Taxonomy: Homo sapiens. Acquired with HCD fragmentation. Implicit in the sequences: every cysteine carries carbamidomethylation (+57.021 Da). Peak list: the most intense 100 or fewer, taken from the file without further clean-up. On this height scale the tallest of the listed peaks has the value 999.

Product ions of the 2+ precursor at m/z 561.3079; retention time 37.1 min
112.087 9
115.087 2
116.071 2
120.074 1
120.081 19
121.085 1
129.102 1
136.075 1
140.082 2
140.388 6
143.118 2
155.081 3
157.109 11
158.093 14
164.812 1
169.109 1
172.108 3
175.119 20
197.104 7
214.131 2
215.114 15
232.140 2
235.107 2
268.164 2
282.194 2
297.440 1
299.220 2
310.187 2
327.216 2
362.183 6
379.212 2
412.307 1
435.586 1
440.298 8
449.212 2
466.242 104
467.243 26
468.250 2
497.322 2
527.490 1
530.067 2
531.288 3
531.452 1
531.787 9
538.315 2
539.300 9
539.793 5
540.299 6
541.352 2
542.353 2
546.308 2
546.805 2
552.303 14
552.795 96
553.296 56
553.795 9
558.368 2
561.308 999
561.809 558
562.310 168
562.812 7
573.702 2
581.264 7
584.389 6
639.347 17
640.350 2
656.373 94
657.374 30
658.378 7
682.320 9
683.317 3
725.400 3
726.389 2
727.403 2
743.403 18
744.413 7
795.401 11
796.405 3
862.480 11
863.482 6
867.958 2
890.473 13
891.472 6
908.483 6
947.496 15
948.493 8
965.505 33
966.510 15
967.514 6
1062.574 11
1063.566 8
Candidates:
  RGIITDSFGR (prob. 99%)
PTMs: none
Elemental formula: C48H80N16O15
Monoisotopic mass: 1120.5989 Da
Explained intensity: 96%
Backbone bonds with an ion: 9 of 9
Protein: Cerebral cavernous malformations 2 protein (CCM2, Q9BSQ5)
Protein's organism: Homo sapiens
Assignments:
ion	m/z
y1 +R	175.119
y2 +G	232.140
y3 +F	379.212
y4 +S	466.242
y5 +D	581.264
y6 +T	682.320
y7 +I	795.401
y8 +I	908.483
y9 +G	965.505
b2 +RG	214.131
b3 +I	327.216
b4 +I	440.298
b5 +T	541.352
b6 +D	656.373
b7 +S	743.403
b8 +F	890.473
b9 +G	947.496
y1-H2O	157.109
y1-NH3	158.093
y2-NH3	215.114
y3-NH3	362.183
y4-NH3	449.212
b2-NH3	197.104
b3-NH3	310.187
b6-NH3	639.347
b7-H2O	725.400
b7-NH3	726.389
a3	299.220
a8	862.480
p-H2O^2	552.303
p-NH3^2	552.795
p^2	561.308
internal-SF	235.107
imm. R-NH3	112.087
imm. F	120.081
imm. F iso1	121.085
y4 iso1	467.243
y4 iso2	468.250
p-NH3^2 iso1	553.296
p-NH3^2 iso2	553.795
p^2 iso1	561.809
p^2 iso2	562.310
p^2 iso3	562.812
b6-NH3 iso1	640.350
b6 iso1	657.374
b6 iso2	658.378
b7 iso1	744.413
y7 iso1	796.405
a8 iso1	863.482
b8 iso1	891.472
b9 iso1	948.493
y9 iso1	966.510
y9 iso2	967.514